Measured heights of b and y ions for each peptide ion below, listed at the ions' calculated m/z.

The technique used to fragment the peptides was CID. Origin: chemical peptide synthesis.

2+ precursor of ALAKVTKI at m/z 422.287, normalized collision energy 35
132.102|9 [y1] 185.128|48 [b2] 256.166|8 [b3] 260.197|11 [y2] 294.708|4 [y5 2+] 330.226|54 [y6 2+]
356.739|25 [b7 2+] 361.245|12 [y3] 384.261|9 [b4] 386.768|29 [y7 2+] 460.313|26 [y4] 483.329|16 [b5]
584.377|26 [b6] 588.408|25 [y5] 659.445|100 [y6] 712.472|38 [b7] 772.529|1 [y7]

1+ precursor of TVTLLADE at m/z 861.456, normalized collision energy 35
334.124|2 [y3] 415.255|7 [b4] 447.209|19 [y4] 528.339|44 [b5] 560.293|21 [y5] 599.376|62 [b6]
661.340|48 [y6] 714.403|100 [b7]

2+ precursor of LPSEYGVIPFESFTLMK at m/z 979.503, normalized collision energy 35
391.237|2 [y3] 427.219|2 [b4] 492.285|2 [y4] 501.752|1 [y8 2+] 590.282|4 [b5] 606.820|1 [y10 2+]
639.353|2 [y5] 647.304|2 [b6] 726.385|5 [y6] 746.372|21 [b7] 855.428|2 [y7] 859.456|36 [b8]
874.434|2 [y15 2+] 922.961|8 [y16 2+] 956.509|3 [b9] 1002.496|2 [y8] 1099.549|100 [y9] 1212.633|36 [y10]
1232.620|2 [b11] 1311.702|7 [y11] 1319.652|1 [b12] 1368.723|17 [y12] 1531.786|7 [y13] 1747.861|2 [y15]
1811.892|1 [b16]

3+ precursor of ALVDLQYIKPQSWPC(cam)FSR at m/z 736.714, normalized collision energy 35
284.197|3 [b3] 333.655|7 [y5 2+] 399.224|6 [b4] 409.219|2 [y3] 426.695|3 [y6 2+] 512.308|15 [b5]
569.250|3 [y4] 582.766|62 [y9 2+] 635.364|2 [b11 2+] 640.366|19 [b6] 646.814|100 [y10 2+] 666.303|43 [y5]
678.880|3 [b12 2+] 703.356|60 [y11 2+] 771.919|6 [b13 2+] 784.888|86 [y12 2+] 803.430|18 [b7] 848.917|81 [y13 2+]
852.382|4 [y6] 900.461|4 [b15 2+] 905.459|34 [y14 2+] 916.514|42 [b8] 939.414|6 [y7] 962.972|83 [y15 2+]
1012.507|55 [y16 2+] 1017.511|1 [b17 2+] 1044.609|21 [b9] 1164.526|9 [y9] 1269.720|1 [b11]

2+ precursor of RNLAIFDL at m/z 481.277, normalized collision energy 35
247.129|27 [y2] 358.216|5 [b6 2+] 384.235|3 [b3] 394.197|65 [y3] 415.730|25 [b7 2+] 455.272|13 [b4]
507.281|11 [y4] 568.357|100 [b5] 578.318|2 [y5] 691.403|2 [y6] 715.425|45 [b6] 830.452|38 [b7]

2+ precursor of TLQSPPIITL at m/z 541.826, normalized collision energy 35
215.139|20 [b2] 233.150|33 [y2] 343.198|3 [b3] 346.234|47 [y3] 430.230|15 [b4] 527.282|10 [b5]
556.370|2 [y5] 653.423|19 [y6] 737.419|100 [b7] 740.455|4 [y7] 850.503|38 [b8] 868.514|1 [y8]
951.551|11 [b9]

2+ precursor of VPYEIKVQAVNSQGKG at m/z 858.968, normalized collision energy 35
261.156|9 [y3] 360.192|2 [b3] 476.246|17 [y5] 489.234|28 [b4] 514.792|7 [b9 2+] 558.312|4 [y11 2+]
590.289|47 [y6] 602.318|30 [b5] 614.854|19 [y12 2+] 621.348|1 [b11 2+] 664.864|5 [b12 2+] 679.375|23 [y13 2+]
689.358|39 [y7] 728.893|4 [b13 2+] 730.413|32 [b6] 757.404|8 [b14 2+] 760.395|82 [y8] 760.907|33 [y14 2+]
809.433|100 [y15 2+] 821.452|50 [b15 2+] 829.482|50 [b7] 888.453|48 [y9] 957.540|35 [b8] 987.522|77 [y10]
1028.578|30 [b9] 1115.617|78 [y11] 1127.646|52 [b10] 1228.701|38 [y12] 1241.689|19 [b11] 1328.721|9 [b12]
1357.743|14 [y13] 1456.779|16 [b13] 1513.801|5 [b14] 1520.807|12 [y14]

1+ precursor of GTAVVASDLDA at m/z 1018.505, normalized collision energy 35
329.182|1 [b4] 428.250|7 [b5] 499.287|13 [b6] 586.320|9 [b7] 591.262|11 [y6] 690.330|17 [y7]
701.346|25 [b8] 789.399|5 [y8] 814.430|84 [b9] 860.436|3 [y9] 929.457|100 [b10]